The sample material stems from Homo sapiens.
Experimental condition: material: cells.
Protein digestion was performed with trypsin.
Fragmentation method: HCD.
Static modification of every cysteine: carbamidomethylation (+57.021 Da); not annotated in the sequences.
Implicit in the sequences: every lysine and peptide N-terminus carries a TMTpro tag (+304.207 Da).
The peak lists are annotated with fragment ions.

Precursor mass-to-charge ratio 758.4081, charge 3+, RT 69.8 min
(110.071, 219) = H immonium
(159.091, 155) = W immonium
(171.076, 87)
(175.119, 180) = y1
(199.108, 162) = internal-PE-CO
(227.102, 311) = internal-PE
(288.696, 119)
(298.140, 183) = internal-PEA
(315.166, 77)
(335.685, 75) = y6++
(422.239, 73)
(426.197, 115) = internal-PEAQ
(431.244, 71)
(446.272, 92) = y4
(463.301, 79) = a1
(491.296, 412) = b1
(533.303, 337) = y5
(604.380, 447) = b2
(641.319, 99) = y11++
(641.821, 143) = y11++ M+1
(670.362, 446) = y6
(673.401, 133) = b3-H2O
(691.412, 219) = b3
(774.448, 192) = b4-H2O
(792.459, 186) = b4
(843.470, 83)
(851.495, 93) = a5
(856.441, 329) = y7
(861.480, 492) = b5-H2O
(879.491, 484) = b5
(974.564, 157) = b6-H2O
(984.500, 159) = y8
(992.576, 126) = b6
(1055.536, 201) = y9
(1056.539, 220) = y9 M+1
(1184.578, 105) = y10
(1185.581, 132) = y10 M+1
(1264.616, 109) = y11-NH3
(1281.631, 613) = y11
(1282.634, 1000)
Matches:
1. WLSTSIPEAQWHSSLAR [confident, 99%]
Modified residues: only the fixed ones; Chemical formula: C97[13C]7H158N26[15N]2O29; Precursor mass error: +4.4 ppm; Explained intensity: 83%; Backbone bonds with an ion: 14 of 16; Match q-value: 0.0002; Protein match: Fatty acid synthase (FASN, P49327); Protein's organism: Homo sapiens; Neutral mass: 2272.202 Da